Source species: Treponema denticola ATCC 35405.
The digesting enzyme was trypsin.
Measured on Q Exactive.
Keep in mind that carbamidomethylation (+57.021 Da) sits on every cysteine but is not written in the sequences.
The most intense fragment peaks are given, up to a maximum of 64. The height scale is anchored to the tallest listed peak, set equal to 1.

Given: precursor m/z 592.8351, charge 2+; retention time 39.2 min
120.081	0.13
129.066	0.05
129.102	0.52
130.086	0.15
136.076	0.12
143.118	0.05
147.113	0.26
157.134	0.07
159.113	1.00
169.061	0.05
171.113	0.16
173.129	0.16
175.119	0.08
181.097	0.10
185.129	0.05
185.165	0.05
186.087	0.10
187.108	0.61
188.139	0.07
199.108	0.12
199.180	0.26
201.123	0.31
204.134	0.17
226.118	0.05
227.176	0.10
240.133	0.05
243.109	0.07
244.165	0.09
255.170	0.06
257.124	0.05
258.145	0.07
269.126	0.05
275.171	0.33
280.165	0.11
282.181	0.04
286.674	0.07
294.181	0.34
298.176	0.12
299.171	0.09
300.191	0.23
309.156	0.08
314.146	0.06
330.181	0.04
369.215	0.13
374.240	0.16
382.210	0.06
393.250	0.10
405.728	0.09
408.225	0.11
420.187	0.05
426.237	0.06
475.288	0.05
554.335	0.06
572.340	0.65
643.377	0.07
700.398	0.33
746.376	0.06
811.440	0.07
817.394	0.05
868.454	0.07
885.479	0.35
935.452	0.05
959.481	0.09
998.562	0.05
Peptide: SVIGQGAPTVAGK [0.99]
Modified residues: none; Chemical formula: C51H89N15O17; Calculated mass: 1183.6561 Da; Backbone bonds with an ion: 10 of 12; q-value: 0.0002; Residues whose order the peaks leave open: S1-V2, G4-Q5
Peak identities:
120.081	0.13 "none"
129.066	0.05 "GA internal"
129.102	0.52 "y1-18"
130.086	0.15 "y1-17"
136.076	0.12 "none"
143.118	0.05 "IG-28 internal"
147.113	0.26 "y1"
157.134	0.07 "none"
159.113	1.00 "a2"
169.061	0.05 "none"
171.113	0.16 "IG internal"
173.129	0.16 "TV-28 internal"
175.119	0.08 "none"
181.097	0.10 "PT-18 internal"
185.129	0.05 "none"
185.165	0.05 "none"
186.087	0.10 "GQ internal"
187.108	0.61 "b2"
188.139	0.07 "none"
199.108	0.12 "PT internal"
199.180	0.26 "none"
201.123	0.31 "TV internal"
204.134	0.17 "y2"
226.118	0.05 "GAP internal"
227.176	0.10 "none"
240.133	0.05 "none"
243.109	0.07 "GQG internal"
244.165	0.09 "none"
255.170	0.06 "none"
257.124	0.05 "QGA internal"
258.145	0.07 "y3-17"
269.126	0.05 "none"
275.171	0.33 "y3"
280.165	0.11 "PTV-18 internal"
282.181	0.04 "b3-18"
286.674	0.07 "y6^2+"
294.181	0.34 "none"
298.176	0.12 "PTV internal"
299.171	0.09 "IGQ internal"
300.191	0.23 "b3"
309.156	0.08 "none"
314.146	0.06 "GQGA internal"
330.181	0.04 "none"
369.215	0.13 "APTV internal"
374.240	0.16 "y4"
382.210	0.06 "none"
393.250	0.10 "none"
405.728	0.09 "y9-18^2+"
408.225	0.11 "none"
420.187	0.05 "none"
426.237	0.06 "PTVAG internal"
475.288	0.05 "y5"
554.335	0.06 "y6-18"
572.340	0.65 "y6"
643.377	0.07 "y7"
700.398	0.33 "y8"
746.376	0.06 "none"
811.440	0.07 "none"
817.394	0.05 "none"
868.454	0.07 "y10-17"
885.479	0.35 "y10"
935.452	0.05 "none"
959.481	0.09 "none"
998.562	0.05 "y11"